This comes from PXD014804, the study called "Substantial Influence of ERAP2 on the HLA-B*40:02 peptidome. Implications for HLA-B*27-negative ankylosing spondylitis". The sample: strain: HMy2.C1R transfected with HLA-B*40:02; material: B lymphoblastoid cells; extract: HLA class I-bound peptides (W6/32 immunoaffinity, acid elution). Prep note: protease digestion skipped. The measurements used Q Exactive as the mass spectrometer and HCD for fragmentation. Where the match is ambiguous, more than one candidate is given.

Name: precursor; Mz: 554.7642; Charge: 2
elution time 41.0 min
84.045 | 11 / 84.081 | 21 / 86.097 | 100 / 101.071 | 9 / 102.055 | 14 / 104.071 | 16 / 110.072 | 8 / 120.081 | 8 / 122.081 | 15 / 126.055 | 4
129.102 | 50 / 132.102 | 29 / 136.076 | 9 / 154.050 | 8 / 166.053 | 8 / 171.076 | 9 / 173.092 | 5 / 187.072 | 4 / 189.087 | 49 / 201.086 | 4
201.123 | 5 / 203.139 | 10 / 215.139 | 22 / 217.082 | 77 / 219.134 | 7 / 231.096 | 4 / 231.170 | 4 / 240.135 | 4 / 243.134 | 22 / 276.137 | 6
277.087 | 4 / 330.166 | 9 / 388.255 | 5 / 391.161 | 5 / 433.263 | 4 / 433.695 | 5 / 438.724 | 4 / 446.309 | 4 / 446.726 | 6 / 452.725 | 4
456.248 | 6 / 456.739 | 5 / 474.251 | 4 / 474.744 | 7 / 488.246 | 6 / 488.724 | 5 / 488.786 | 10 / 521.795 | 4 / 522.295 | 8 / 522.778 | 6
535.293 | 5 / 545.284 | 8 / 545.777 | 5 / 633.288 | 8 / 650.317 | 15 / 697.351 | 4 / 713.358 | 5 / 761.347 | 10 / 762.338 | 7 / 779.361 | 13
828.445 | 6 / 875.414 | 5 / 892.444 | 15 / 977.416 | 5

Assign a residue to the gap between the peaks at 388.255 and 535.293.
It works out to 147.038, which fits methionine (M) with oxidation (residue mass 147.035).

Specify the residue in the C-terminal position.
Leucine or isoleucine, written L/I.

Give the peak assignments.
imm. E-18 = 84.045; imm. K-17 = 84.081; imm. L/I = 86.097; imm. Q = 101.071; imm. E = 102.055; y1 = 132.102; a2 = 189.087; b2 = 217.082; y2-17 = 243.134; internal M(+15.99)K = 276.137; b3 = 330.166; y3 = 388.255; internal DM(+15.99)K = 391.161; y7^2 = 446.726; y4 = 535.293; y5-17 = 633.288; y5 = 650.317; y6-18 = 761.347; y6-17 = 762.338; y6 = 779.361; y7-64 = 828.445; y7-17 = 875.414; y7 = 892.444; b8 = 977.416

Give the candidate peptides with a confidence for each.
SELEDM(+15.99)KQL (0.99)